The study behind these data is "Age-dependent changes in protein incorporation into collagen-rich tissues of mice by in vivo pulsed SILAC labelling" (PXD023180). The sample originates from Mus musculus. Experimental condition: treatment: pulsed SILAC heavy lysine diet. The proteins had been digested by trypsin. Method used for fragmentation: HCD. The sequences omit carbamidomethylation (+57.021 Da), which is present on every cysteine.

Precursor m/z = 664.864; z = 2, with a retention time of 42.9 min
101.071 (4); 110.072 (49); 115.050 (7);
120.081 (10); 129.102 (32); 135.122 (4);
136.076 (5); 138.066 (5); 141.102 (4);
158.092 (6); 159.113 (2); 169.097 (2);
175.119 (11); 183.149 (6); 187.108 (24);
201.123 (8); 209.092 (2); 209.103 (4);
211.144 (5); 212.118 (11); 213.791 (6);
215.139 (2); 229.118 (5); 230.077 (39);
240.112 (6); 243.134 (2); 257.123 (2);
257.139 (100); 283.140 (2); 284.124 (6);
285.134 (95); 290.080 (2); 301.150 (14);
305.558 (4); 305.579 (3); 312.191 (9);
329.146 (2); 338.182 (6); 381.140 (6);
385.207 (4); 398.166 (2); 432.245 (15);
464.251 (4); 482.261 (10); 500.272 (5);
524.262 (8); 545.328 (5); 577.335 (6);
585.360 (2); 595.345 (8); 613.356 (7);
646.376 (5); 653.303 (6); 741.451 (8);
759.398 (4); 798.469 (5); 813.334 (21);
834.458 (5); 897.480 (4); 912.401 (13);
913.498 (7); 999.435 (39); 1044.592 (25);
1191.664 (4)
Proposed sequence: HFPLTSTLKGDL
Probability: 99%
PTMs: none
Monoisotopic mass: 1327.7136 Da
Share of listed intensity explained: 50%
Cleavages seen: 6 of 11
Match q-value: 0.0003
From protein: Chitinase-like protein 3 (Chil3, O35744)
Protein positions: 376-387
Termini: one end was not made by the enzyme
Order not fixed by the main ion series: P3-L4, T5-S6, K9-L12
Peaks accounted for: y4 = 432.25, y5 = 545.33, y6 = 646.38, y8 = 834.46, y10 = 1044.59, y11 = 1191.66, b2 = 285.13, b8 = 897.48, y2-H2O = 229.12, a2 = 257.14, int PL-CO = 183.15, int PL = 211.14, int LT = 215.14, int KGD = 301.15, int PLT = 312.19, int PLTST = 500.27, int PLTSTL = 613.36, immonium H = 110.07, immonium F = 120.08